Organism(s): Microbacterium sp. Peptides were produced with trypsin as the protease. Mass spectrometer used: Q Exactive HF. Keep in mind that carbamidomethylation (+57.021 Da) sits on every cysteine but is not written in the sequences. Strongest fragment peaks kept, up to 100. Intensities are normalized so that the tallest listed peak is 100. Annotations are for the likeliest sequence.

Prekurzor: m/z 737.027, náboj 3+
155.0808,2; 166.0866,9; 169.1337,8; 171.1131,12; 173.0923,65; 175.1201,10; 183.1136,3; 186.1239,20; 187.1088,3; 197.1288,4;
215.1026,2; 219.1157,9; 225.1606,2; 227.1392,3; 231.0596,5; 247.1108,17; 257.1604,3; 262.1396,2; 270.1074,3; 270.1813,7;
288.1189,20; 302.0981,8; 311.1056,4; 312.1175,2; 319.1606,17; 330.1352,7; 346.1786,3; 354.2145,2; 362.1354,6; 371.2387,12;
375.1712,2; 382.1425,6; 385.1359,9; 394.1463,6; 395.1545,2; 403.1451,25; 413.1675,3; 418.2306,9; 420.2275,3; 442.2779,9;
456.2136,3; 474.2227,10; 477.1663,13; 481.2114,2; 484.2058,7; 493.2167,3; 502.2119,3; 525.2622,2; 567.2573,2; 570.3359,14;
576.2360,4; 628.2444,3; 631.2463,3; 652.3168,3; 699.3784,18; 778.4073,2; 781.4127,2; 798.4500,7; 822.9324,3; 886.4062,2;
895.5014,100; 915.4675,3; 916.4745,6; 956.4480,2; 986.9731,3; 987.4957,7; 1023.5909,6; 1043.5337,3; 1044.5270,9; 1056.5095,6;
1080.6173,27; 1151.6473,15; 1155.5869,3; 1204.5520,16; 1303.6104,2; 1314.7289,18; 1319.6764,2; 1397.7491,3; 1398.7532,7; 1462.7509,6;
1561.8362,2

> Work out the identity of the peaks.
175.1201: y(1), 371.2387: y(3), 186.1239: y(3)++, 442.2779: y(4), 570.3359: y(5), 699.3784: y(6), 798.4500: y(7), 895.5014: y(8), 1023.5909: y(9), 1080.6173: y(10), 1151.6473: y(11), 1314.7289: y(12), 173.0923: b(2), 288.1189: b(3), 403.1451: b(4), 502.2119: b(5), 257.1604: y(2)-NH3, 354.2145: y(3)-NH3, 781.4127: y(7)-NH3, 1397.7491: y(13)-CH4SO, 155.0808: b(2)-H2O, 270.1074: b(3)-H2O, 385.1359: b(4)-H2O, 484.2058: b(5)-H2O, 631.2463: b(6)-H2O, 474.2227: a(5), 169.1337: PV-CO internal, 187.1088: DV-CO internal, 197.1288: PV internal, 215.1026: DV internal, 219.1157: VM(ox)-CO internal, 231.0596: DD internal, 247.1108: VM(ox) internal, 302.0981: ADD internal, 311.1056: M(ox)Y internal, 346.1786: VM(ox)V internal, 362.1354: DVM(ox) internal, 382.1425: M(ox)YA internal, 394.1463: M(ox)VM(ox) internal, 420.2275: YAGK internal, 477.1663: DDVM(ox) internal, 481.2114: VM(ox)YA internal, 493.2167: VM(ox)VM(ox) internal

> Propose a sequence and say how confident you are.
TADDVM(ox)VM(ox)YAGKPVEQAPVR
ID confidence: 99%
Likely co-fragmented peptide: GIVCGAHNFVVGDK [z=2] - 171.1131: b(2), 262.1396: y(2), 270.1813: b(3), 319.1606: y(3), 418.2306: y(4), 778.4073: y(7), 915.4675: y(8), 956.4480: b(9), 1043.5337: y(10)